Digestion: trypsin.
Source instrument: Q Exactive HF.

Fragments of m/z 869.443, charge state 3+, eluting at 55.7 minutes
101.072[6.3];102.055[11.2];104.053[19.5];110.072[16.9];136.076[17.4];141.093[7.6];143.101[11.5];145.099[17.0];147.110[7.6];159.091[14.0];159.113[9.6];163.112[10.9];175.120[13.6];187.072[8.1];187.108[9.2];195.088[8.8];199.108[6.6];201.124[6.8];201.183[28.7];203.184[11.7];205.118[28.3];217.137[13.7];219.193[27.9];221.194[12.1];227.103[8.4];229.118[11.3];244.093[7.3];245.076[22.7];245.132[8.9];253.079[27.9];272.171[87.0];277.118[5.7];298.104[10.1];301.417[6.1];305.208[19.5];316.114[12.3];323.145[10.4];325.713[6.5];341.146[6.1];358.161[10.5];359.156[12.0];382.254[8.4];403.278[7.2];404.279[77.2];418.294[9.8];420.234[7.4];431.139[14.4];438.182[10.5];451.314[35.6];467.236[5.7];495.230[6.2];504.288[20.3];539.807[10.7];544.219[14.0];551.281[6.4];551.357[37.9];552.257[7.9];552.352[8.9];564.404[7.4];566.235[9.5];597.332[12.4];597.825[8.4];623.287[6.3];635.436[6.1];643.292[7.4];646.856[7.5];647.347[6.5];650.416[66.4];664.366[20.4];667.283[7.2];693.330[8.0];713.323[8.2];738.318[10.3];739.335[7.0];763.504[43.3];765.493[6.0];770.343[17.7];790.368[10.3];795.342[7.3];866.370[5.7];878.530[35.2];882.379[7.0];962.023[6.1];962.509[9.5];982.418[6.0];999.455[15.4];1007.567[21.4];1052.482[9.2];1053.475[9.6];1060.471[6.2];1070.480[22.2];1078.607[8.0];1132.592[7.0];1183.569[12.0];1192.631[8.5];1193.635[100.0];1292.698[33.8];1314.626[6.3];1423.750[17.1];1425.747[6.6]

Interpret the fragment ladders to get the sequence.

In neutral form, the 3+ precursor at m/z 869.443 has a mass of 2605.307 Da.

y series, read from the C-terminus, starting from water plus a proton (19.018):
y2 205.118: +186.100 = a gap that may be S + V (this step gives no order)
y(n) 713.323: +508.205 = a gap of unknown composition
y(n) 770.343: +57.020 = G
y(n) 999.455: +229.112 = a gap that may be Q + T (this step gives no order)
y(n) 1070.480: +71.025 = A
y(n) 1183.569: +113.089 = L/I
y(n) 1314.626: +131.057 = M
Mass difference, last y ion to MH+: 1291.69 = a gap of unknown composition

From a start of one proton (1.007), the b ions read from the N-terminal end:
b1 404.279: +403.272 = V with the terminal +304.21
b2 551.357: +147.078 = F
b3 650.416: +99.059 = V
b4 763.504: +113.088 = L/I
b5 878.530: +115.026 = D
b6 1007.567: +129.037 = E
b7 1078.607: +71.040 = A
b8 1193.635: +115.028 = D
b9 1292.698: +99.063 = V
b10 1423.750: +131.052 = M

Putting the steps together: [iTRAQ8plex]-VFVLDEADVMLA[229.112 Da]G[508.205 Da][186.100 Da]. This is not a full sequence. Each L may be isoleucine.

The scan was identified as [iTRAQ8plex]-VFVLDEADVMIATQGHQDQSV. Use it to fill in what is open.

- TQ: calculated 229.106, observed 229.112
- HQDQ: calculated 508.203, observed 508.205
- SV: calculated 186.100, observed 186.100
Peptide mass: 2605.300 Da (calculated).

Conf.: very high
Interpreted peaks: {"101.072": "Q immonium", "102.055": "E immonium", "104.053": "M immonium", "110.072": "H immonium", "187.072": "int. AD", "187.108": "y2-H2O", "195.088": "int. GH", "201.124": "int. LD-CO", "205.118": "y2", "217.137": "int. MI-CO", "229.118": "int. LD", "244.093": "int. QD", "245.076": "int. DE", "245.132": "int. MI", "298.104": "int. DEA-H2O", "316.114": "int. DEA", "323.145": "int. QGH", "358.161": "int. LDE", "404.279": "b1", "431.139": "int. DEAD", "551.357": "b2", "650.416": "b3", "713.323": "y6", "763.504": "b4", "770.343": "y7", "878.530": "b5", "982.418": "y9-NH3", "999.455": "y9", "1007.567": "b6", "1052.482": "y10-H2O", "1053.475": "y10-NH3", "1070.480": "y10", "1078.607": "b7", "1183.569": "y11", "1193.635": "b8", "1292.698": "b9", "1314.626": "y12", "1423.750": "b10"}